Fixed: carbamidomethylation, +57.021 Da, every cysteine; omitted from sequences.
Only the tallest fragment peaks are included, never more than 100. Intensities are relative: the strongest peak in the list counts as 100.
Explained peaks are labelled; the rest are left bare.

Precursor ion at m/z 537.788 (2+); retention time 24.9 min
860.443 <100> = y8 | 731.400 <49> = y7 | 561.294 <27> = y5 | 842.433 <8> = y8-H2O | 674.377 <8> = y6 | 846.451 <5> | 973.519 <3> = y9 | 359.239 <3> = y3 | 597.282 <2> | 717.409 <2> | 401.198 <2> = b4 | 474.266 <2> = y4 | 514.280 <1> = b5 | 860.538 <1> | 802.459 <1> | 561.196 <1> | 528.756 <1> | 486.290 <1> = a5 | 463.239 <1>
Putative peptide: TIEGISDLAR 99%
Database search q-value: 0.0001; From protein: Uncharacterized protein (PDIGIT_LOCUS2445, A0A9W4U3W4); Taxon: Periconia digitata; Observed mass: 1073.561 Da; Order taken from the database: L8-R10

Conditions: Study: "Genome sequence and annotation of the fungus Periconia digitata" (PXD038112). The sample material stems from Periconia digitata. Experimental condition: strain: Y3 (CNCM I-4278); material: mycelium. Proteins were proteolysed with trypsin. Mass spectrometer used: timsTOF Pro.